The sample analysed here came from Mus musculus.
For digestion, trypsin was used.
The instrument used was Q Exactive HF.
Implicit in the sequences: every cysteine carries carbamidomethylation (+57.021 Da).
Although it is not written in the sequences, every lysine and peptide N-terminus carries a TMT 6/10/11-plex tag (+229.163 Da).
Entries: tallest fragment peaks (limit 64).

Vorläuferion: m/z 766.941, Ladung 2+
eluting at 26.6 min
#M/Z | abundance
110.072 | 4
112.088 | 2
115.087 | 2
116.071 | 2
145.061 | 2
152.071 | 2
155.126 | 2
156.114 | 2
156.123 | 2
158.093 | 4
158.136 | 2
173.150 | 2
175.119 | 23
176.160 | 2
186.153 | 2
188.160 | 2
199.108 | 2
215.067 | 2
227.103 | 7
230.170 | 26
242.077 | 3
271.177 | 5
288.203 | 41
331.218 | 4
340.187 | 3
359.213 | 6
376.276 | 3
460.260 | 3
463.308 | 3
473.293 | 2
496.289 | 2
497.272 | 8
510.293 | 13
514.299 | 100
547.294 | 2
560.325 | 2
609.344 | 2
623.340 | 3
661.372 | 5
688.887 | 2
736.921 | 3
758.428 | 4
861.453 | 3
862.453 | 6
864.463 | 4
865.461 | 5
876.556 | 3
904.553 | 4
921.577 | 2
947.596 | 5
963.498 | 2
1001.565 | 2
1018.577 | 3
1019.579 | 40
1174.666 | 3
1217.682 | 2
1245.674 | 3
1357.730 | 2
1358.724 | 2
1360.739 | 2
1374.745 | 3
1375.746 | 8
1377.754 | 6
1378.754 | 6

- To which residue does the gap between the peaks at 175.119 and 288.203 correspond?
  The gap comes to 113.084. The residue that fits is leucine or isoleucine (L/I), residue mass 113.084.

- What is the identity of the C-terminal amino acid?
  R, arginine.

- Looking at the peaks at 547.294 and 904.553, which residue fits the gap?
  Observed difference: 357.259. Matching residue: lysine (K) with a TMT 6/10/11-plex tag. Residue mass: 357.258.

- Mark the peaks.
  y1 at 175.119, y2 at 288.203, y4 at 514.299, y8 at 1174.666, b1 at 359.213, b2 at 460.260, b3 at 547.294, b4 at 904.553, b5 at 1019.579, b5++ at 510.293, b7 at 1245.674, b7++ at 623.340, y1-NH3 at 158.093, y2-NH3 at 271.177, y4-H2O at 496.289, y4-NH3 at 497.272, b5-H2O at 1001.565, a1 at 331.218, a4 at 876.556, a7 at 1217.682, prec-NH3++ at 758.428, internal PE-CO at 199.108, internal PE at 227.103, internal PEL at 340.187, internal KD at 473.293, internal SKD at 560.325, internal TSKD at 661.372, Imm-R-NH3 at 112.088, tag ion at 230.170

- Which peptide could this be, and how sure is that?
  ETSKDPELR (prob. 0.99)

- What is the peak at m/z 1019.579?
  The peak at m/z 1019.579 is the ion b5, which here means the first 5 residues (ETSKD), charge 1+.

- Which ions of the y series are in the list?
  y1, y2, y4 and y8.